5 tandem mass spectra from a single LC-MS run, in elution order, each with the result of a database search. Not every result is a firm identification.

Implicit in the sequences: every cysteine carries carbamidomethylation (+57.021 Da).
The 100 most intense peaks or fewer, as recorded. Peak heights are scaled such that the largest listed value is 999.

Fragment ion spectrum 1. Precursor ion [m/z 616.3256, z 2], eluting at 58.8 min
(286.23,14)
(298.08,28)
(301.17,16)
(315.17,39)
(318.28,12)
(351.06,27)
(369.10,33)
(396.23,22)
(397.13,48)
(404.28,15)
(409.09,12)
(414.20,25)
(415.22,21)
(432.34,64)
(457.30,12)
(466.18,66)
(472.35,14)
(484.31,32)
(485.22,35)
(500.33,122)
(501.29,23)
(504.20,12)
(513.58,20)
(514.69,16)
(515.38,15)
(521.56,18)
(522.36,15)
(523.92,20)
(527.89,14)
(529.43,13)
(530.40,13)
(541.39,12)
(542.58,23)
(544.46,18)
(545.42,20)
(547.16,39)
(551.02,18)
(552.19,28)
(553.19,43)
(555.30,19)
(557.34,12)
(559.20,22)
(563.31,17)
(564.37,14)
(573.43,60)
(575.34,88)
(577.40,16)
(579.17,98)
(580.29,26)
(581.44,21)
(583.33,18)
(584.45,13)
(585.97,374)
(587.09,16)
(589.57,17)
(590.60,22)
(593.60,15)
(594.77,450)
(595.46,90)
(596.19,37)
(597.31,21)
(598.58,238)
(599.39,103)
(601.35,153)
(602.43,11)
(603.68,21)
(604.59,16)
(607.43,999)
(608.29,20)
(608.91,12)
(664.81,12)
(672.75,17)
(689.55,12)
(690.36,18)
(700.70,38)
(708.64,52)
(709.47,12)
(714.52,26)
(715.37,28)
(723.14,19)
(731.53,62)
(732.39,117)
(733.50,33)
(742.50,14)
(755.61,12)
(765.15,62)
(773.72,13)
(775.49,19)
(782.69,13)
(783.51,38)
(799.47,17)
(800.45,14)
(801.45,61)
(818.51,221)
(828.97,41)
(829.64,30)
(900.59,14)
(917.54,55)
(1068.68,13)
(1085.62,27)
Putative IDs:
* QGEVSIWNK[+43.0058]K [85%]
* anything else [15%]
Residues the ladder does not order: Q1-E3, I6-W7, N8-K10
Peak annotations: 607.43: p-18^2, 818.51: y6, 601.35: y4-17, 432.34: y3, 731.53: y5, 801.45: y6-17, 917.54: y7, 397.13: b4-17, 315.17: b3, 783.51: b7-17, 484.31: b5-17, 298.08: b3-17, 714.52: y5-17, 414.20: b4, 501.29: b5, 396.23: b4-18, 602.43: y4-17 13C

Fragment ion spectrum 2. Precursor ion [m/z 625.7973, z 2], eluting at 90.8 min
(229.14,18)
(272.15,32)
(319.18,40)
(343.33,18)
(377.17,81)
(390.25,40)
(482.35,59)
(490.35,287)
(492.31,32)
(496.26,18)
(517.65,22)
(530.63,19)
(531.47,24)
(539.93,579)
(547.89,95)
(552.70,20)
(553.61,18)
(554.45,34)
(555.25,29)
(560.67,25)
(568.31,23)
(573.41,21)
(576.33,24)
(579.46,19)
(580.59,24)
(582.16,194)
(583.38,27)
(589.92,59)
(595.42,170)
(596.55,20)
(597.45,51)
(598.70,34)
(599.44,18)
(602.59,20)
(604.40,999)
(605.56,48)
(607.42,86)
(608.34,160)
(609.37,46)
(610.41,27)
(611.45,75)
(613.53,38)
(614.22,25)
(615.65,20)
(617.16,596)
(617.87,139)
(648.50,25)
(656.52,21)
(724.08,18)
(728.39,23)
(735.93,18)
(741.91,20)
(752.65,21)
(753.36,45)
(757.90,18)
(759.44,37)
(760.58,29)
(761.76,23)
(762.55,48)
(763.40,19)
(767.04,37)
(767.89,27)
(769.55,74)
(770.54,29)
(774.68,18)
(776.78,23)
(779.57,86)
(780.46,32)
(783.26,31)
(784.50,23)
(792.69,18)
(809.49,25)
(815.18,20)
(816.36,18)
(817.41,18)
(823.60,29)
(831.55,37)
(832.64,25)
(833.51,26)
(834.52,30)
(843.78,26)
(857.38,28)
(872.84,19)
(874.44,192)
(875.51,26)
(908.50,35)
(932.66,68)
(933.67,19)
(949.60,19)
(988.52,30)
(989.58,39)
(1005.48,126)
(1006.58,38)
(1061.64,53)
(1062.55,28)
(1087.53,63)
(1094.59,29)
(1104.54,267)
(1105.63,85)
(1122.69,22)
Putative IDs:
* [+43.0058]-LDAEMRDMVK [90%]
Residues the ladder does not order: none
Peak annotations: 617.16: p-18^2, 490.35: y8^2, 1104.54: b9, 874.44: b7, 1005.48: b8, 547.89: y9^2, 779.57: y6, 1105.63: b9 13C, 377.17: y3, 1087.53: b9-17, 1006.58: b8 13C, 759.44: b6, 908.50: y7, 492.31: y4, 780.46: y6 13C, 272.15: b2, 988.52: b8-17, 1094.59: y9, 857.38: b7-17, 875.51: b7 13C, 648.50: y5

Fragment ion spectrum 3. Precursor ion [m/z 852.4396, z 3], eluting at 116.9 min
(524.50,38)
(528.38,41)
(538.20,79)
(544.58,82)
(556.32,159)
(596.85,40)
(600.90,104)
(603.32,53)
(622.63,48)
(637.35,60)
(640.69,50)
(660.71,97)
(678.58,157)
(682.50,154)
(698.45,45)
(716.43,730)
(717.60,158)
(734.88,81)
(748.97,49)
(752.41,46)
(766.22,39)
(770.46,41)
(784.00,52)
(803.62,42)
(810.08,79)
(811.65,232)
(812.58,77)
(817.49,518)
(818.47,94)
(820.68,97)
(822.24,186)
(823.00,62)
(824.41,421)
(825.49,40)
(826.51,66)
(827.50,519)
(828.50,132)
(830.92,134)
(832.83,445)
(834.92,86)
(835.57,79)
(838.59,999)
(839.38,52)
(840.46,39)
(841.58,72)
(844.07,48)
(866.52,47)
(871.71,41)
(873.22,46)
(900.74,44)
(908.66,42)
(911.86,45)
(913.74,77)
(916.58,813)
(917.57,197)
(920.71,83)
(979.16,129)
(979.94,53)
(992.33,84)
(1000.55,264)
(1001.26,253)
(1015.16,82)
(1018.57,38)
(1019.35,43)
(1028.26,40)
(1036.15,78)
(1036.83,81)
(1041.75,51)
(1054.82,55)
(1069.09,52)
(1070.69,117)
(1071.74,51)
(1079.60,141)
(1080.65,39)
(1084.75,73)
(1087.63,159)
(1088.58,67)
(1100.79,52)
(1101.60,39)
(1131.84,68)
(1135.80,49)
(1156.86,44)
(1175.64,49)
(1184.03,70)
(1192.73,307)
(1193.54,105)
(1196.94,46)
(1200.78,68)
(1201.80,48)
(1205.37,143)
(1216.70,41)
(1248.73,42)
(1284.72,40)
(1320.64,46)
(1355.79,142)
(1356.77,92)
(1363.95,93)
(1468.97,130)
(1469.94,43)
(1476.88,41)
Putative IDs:
* YSSFAPVNNVIYIK[+43.0058]AEPTEELK [90%]
Residues the ladder does not order: Y1-F4, P6-V7, N9-V10, A15-E16, P17-L21
Peak annotations: 916.58: y8, 716.43: y6, 827.50: y7-18, 1192.73: b11, 1000.55: y17^2, 811.65: b14-18^2, 917.57: y8 13C, 556.32: b5, 1087.63: y9, 717.60: y6 13C, 678.58: b12^2, 682.50: y11^2, 1205.37: b21^2, 1355.79: b12, 1079.60: b10, 1468.97: b13, 1070.69: y9-17, 1193.54: b11 13C, 600.90: y10^2, 820.68: b14^2, 1363.95: y11, 1356.77: b12 13C, 920.71: b16^2, 544.58: y9^2, 734.88: b13^2, 1036.15: y18^2, 1200.78: y10, 1088.58: y9 13C, 1071.74: y9-17 13C, 1201.80: y10 13C, 866.52: b8, 752.41: b7, 698.45: y6-18, 1469.94: b13 13C, 1476.88: y12, 596.85: b11^2, 1080.65: b10 13C

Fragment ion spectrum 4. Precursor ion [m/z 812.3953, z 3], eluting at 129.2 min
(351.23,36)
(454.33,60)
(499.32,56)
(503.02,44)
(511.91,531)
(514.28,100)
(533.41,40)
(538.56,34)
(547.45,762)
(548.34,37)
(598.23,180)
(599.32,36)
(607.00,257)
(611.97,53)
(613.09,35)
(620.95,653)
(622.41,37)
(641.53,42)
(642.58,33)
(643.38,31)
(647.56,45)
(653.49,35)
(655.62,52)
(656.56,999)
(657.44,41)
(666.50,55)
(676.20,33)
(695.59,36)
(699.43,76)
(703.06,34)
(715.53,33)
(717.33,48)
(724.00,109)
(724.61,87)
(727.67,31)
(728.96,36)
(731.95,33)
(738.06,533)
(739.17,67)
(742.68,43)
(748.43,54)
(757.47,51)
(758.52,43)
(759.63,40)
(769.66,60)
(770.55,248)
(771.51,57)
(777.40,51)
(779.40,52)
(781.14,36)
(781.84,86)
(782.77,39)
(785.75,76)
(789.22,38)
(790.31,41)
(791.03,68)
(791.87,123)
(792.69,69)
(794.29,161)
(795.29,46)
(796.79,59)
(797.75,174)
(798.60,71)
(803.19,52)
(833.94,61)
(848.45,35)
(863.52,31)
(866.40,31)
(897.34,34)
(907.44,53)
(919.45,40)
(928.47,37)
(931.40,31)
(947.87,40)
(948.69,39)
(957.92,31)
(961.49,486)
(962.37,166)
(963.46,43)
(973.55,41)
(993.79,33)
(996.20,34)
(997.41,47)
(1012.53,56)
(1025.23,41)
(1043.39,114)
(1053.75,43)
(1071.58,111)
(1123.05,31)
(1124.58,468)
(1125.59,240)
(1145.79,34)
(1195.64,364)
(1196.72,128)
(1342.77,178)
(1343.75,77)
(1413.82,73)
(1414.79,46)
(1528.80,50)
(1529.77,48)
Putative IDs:
* [+43.0058]-SRVLVTAHDAFAYFGNEYGFK [75%]
* anything else [25%]
Peak annotations: 656.56: b12^2, 547.45: b10^2, 620.95: b11^2, 738.06: b13^2, 511.91: b9^2, 961.49: y8, 1124.58: y9, 1195.64: y10, 770.55: b7, 1125.59: y9 13C, 598.23: y10^2, 1342.77: y11, 962.37: y8 13C, 1196.72: y10 13C, 1043.39: b18^2, 1071.58: b19^2, 514.28: y4, 1343.75: y11 13C, 699.43: b6, 1413.82: y12, 771.51: b7 13C, 499.32: b4, 757.47: y6, 1528.80: y13, 1529.77: y13 13C, 1414.79: y12 13C, 919.45: y16^2, 351.23: y3

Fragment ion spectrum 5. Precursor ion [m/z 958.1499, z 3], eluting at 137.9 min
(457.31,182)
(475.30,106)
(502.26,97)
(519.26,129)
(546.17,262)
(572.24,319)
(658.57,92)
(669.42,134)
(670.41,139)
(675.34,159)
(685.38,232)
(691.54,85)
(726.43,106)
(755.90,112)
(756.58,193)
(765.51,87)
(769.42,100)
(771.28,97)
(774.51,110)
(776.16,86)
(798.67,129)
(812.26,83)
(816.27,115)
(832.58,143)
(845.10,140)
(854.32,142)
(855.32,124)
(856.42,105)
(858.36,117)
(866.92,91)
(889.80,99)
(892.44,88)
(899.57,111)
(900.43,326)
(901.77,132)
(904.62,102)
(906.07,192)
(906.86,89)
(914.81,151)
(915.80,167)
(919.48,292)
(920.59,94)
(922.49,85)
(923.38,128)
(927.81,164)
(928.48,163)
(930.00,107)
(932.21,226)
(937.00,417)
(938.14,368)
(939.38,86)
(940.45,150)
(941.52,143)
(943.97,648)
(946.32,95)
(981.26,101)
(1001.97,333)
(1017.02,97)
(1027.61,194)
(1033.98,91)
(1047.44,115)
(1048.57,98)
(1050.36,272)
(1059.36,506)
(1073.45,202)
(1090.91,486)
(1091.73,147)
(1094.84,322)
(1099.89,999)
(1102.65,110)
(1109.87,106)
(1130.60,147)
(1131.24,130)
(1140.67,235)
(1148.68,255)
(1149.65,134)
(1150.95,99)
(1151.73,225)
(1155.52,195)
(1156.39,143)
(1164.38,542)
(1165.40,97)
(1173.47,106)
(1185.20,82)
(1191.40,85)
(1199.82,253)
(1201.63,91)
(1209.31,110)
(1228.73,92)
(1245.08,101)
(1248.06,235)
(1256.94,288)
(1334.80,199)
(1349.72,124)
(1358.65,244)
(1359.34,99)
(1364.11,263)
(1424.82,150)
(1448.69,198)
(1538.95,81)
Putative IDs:
* [+43.0058]-LGFNAEPVRLGQVNGETQYALDYFK [85%]
* anything else [15%]
Residues the ladder does not order: G2-F3, P7-V8, G11-Q12, N14-G15, Y23-K25
Peak annotations: 1099.89: y19^2, 1164.38: y20^2, 1059.36: b19^2, 1001.97: y17^2, 1094.84: b20^2, 572.24: y4, 919.48: y7, 1256.94: y22^2, 1148.68: y9, 1199.82: y21^2 or b22-18^2, 1358.65: y24^2, 1140.67: b10, 685.38: y5, 1448.69: y12, 1027.61: b9, 457.31: y3, 675.34: b6, 1424.82: b13, 1130.60: y9-18, 1149.65: y9 13C, 798.67: b15^2, 923.38: y16^2, 1047.44: y8, 774.51: y13^2, 475.30: b4, 920.59: y7 13C, 866.92: y15^2

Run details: The analysed material came from Bacillus subtilis subsp. subtilis str. 168. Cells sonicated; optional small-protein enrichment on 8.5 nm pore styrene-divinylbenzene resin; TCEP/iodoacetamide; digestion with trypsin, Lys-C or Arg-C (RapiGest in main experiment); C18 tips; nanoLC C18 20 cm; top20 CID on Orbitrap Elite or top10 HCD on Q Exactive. Experimental condition: strain: 168 trp+; material: cells; extract: Lys-C digest; method: LTQ Orbitrap Elite, CID. Protease for the digest: trypsin. The technique used to fragment the peptides was CID. Fragments were measured at unit resolution, so match them within 0.5 m/z.